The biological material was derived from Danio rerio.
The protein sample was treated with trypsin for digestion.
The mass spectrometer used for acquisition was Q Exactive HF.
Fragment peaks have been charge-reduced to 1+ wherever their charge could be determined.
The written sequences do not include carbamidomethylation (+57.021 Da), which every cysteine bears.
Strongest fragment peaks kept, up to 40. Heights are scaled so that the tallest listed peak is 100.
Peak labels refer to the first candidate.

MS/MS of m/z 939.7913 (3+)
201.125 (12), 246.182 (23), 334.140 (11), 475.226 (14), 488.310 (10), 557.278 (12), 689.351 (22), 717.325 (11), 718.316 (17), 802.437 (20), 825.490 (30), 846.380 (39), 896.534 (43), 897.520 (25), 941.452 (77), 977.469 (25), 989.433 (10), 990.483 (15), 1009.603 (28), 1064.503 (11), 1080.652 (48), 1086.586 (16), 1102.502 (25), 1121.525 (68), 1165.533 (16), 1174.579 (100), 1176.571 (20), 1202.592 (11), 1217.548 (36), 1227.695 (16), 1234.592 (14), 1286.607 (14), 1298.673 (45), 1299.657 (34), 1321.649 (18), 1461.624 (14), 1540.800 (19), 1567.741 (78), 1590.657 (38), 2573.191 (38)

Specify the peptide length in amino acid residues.
Length: 25 residues.

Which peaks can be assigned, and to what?
y2 +VK 246.182
y4 +IE 488.310
y7 +SHL 825.490
y8 +A 896.534
y9 +L 1009.603
y10 +A 1080.652
y11 +F 1227.695
b2 +LS 201.125
b9 989.433
b10 +L 1102.502
b11 +D 1217.548
b13 +DE 1461.624
b14 +E 1590.657
b21^2 1165.533
b23^2 +IE 1286.607

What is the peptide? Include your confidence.
LSDVDRDGMLDDEEFALASHLIEVK - 0.99

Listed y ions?
y2, y4, y7, y8, y9, y10 and y11.

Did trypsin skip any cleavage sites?
The count is 1, after R6.

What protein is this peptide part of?
EH domain-containing protein 2b (ehd2b, Q6P3J7), residues 492 to 516.

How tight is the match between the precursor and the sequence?
theoretical_mz=939.7919; error=-0.6 ppm.